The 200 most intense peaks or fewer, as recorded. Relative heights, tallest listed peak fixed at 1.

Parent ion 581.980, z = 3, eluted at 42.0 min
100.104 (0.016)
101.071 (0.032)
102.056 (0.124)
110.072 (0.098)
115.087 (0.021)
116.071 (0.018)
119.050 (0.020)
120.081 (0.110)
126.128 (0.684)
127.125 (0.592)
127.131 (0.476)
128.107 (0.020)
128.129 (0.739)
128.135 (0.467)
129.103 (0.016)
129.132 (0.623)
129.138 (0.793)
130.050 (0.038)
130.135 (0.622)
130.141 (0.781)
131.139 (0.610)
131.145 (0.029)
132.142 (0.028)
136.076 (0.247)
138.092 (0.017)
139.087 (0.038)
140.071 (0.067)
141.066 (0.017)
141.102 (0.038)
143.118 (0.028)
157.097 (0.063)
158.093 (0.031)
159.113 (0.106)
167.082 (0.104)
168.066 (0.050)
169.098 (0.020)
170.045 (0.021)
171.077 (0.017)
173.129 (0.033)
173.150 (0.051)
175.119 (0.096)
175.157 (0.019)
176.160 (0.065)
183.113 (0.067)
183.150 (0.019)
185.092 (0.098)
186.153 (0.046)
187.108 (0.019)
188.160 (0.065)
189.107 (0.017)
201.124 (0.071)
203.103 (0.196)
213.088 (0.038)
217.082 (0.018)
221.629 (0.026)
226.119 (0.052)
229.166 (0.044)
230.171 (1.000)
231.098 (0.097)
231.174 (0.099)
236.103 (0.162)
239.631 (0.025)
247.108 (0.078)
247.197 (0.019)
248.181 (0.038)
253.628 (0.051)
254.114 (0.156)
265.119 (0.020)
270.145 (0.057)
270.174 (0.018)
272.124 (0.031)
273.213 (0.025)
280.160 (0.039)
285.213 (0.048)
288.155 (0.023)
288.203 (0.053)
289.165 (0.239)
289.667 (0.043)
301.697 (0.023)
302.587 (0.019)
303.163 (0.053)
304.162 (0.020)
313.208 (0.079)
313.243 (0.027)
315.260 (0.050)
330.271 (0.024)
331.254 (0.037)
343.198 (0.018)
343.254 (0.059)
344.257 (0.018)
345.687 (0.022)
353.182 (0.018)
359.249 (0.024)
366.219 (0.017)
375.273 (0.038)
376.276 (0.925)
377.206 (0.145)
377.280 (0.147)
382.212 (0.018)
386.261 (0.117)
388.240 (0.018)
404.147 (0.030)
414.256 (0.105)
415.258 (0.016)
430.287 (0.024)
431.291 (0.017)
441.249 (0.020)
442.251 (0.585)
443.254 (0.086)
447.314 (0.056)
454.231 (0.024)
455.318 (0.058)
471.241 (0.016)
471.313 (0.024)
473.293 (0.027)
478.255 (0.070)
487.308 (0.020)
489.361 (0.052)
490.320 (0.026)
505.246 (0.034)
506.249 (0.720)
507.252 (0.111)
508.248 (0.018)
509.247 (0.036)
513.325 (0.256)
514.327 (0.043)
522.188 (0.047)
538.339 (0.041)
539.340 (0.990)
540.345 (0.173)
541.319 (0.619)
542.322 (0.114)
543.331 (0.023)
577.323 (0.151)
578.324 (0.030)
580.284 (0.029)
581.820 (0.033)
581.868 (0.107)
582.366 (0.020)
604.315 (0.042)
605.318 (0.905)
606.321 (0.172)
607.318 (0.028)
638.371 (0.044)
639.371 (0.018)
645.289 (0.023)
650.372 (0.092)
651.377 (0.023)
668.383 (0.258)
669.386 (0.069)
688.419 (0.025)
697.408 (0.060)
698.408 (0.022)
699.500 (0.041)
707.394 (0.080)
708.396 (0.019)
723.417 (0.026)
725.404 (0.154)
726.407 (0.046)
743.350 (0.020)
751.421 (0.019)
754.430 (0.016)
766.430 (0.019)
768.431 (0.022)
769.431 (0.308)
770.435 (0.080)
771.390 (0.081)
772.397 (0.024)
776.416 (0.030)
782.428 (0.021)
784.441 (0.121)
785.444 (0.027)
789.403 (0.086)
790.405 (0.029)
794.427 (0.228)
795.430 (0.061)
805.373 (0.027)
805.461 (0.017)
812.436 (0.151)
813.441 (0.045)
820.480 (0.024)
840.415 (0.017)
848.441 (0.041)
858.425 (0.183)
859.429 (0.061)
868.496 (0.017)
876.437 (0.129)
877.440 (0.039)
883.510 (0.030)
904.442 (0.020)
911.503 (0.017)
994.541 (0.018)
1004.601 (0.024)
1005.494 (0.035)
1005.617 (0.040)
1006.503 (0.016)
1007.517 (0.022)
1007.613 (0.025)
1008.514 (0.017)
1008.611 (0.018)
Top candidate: [+229.1629]-M[+15.9949]EVPSSVTEYK[+229.1629] (prob. 99%)
Modifications: a TMT 6/10/11-plex tag on the N-terminus, oxidation on M1 and a TMT 6/10/11-plex tag on K11
Molecular formula: C71[13C]8H128N14[15N]2O25S
Calculated mass: 1742.9166 Da
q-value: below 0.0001
Protein: Mannose-6-phosphate isomerase (Mpi, Q924M7)
Position in protein: 350-360
Species: Mus musculus
Neutral mass: 1742.918 Da
Order taken from the database: P4-S5
Peak assignments:
102.056	imm E
126.128	tag reporter
127.125	tag reporter
127.131	tag reporter
128.129	tag reporter
128.135	tag reporter
129.132	tag reporter
129.138	tag reporter
130.135	tag reporter
130.141	tag reporter
131.139	tag reporter
131.145	tag reporter
132.142	tag reporter+i
136.076	imm Y
157.097	int PS-CO
159.113	int SV-CO
167.082	int PS-H2O
169.098	int SV-H2O
173.129	int VT-CO
183.113	int VT-H2O
185.092	int PS
187.108	int SV
201.124	int VT
203.103	int TE-CO
213.088	int TE-H2O
230.171	whole tag
231.098	int TE
231.174	whole tag+i
254.114	int PSS-H2O
270.145	int SVT-H2O
270.174	y2(2+)
272.124	int PSS
288.155	int SVT
359.249	y1-NH3
376.276	y1
377.206	b1
377.280	y1+i
442.251	b2-CH4SO
443.254	b2-CH4SO+i
478.255	a2
506.249	b2
507.252	b2+i
539.340	y2
540.345	y2+i
541.319	b3-CH4SO
542.322	b3-CH4SO+i
577.323	a3
578.324	a3+i
605.318	b3
606.321	b3+i
607.318	b3+2i
638.371	b4-CH4SO
639.371	b4-CH4SO+i
650.372	y3-H2O
651.377	y3-H2O+i
668.383	y3
669.386	y3+i
725.404	b5-CH4SO
726.407	b5-CH4SO+i
751.421	y4-H2O
769.431	y4
770.435	y4+i
771.390	b5-H2O
772.397	b5-H2O+i
789.403	b5
790.405	b5+i
812.436	b6-CH4SO
813.441	b6-CH4SO+i
848.441	a6
858.425	b6-H2O
859.429	b6-H2O+i
868.496	y5
876.437	b6
877.440	b6+i
911.503	b7-CH4SO

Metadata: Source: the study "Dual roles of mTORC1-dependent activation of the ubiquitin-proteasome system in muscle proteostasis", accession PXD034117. The sample derives from Mus musculus. Recorded for this sample: material: skeletal muscle. The proteins were cleaved with trypsin. The spectra were recorded on Q Exactive HF.